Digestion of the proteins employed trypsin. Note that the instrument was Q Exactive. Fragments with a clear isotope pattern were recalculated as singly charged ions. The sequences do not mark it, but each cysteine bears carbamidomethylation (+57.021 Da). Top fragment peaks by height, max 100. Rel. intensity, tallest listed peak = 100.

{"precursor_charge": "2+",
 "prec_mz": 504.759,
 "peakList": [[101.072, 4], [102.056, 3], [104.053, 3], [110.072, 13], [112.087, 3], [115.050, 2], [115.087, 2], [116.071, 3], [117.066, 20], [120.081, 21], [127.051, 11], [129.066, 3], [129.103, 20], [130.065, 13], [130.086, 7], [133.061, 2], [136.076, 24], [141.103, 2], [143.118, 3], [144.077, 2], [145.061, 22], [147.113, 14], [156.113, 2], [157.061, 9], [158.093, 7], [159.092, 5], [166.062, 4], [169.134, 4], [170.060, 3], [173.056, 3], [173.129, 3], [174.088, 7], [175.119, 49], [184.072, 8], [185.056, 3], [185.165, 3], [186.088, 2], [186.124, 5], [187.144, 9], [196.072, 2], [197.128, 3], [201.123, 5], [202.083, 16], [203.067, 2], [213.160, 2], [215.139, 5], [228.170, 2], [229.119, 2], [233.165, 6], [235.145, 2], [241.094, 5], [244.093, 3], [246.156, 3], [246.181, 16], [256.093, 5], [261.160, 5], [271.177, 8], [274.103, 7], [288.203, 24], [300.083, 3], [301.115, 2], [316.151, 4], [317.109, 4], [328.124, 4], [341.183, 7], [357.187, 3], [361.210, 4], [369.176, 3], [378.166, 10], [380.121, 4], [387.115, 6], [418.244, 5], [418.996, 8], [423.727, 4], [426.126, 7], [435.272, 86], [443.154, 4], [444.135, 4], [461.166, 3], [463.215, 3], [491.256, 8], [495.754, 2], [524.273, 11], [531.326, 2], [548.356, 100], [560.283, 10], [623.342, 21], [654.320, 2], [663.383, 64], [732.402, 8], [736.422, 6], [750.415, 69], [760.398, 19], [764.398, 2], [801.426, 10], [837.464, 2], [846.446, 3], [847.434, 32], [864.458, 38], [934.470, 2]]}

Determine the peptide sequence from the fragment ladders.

The neutral mass is 1007.503 Da for the 2+ precursor at m/z 504.759.

Stepping through the y ions from the C-terminus, beginning from water plus a proton (19.018):
y1 175.119: +156.101 = R
y2 288.203: +113.084 = L/I
y3 435.272: +147.069 = F
y4 548.356: +113.084 = L/I
y5 663.383: +115.027 = D
y6 750.415: +87.032 = S
y7 864.458: +114.043 = N
Subtract the last y ion from the whole peptide (MH+): 144.05 = a gap (could be G + S, in either order)

b series read N-terminus first; origin at a proton (1.007):
b2 145.061: +144.054 = a gap (could be G + S, in either order)
b 461.166: +316.105 = a gap, not read here

Together the steps give [144.054]NSDLFLR, with each open stretch written as its mass. Leu and Ile weigh the same, so both are written L.

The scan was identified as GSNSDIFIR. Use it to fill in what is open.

The gap of 144.054 is GS, calculated 144.053.
The peptide's calculated mass is 1007.504 Da.

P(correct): 99%
Assignments: y4 at 548.356, y3 at 435.272, y6 at 750.415, y5 at 663.383, y1 at 175.119, y7 at 864.458, y7-NH3 at 847.434, y2 at 288.203, b2 at 145.061, F immonium at 120.081, a2 at 117.066, int(SN) at 202.083, b2-H2O at 127.051, int(SN-H2O) at 184.072, y6-H2O at 732.402, y2-NH3 at 271.177, y1-NH3 at 158.093, int(SN-CO) at 174.088, int(IF-CO) at 233.165, int(IF) at 261.160, y3-NH3 at 418.244, int(DI-CO) at 201.123, b3-H2O at 241.094, int(NSD) at 317.109, y7-H2O^2 at 423.727, b5-H2O at 443.154, int(SDI) at 316.151, b4-H2O at 328.124, b5-NH3 at 444.135, int(SD-H2O) at 185.056, y7-H2O at 846.446, b5 at 461.166, R-NH3 immonium at 112.087, p-H2O^2 at 495.754, int(DI) at 229.119, y4-NH3 at 531.326, int(SD) at 203.067, y8-NH3 at 934.470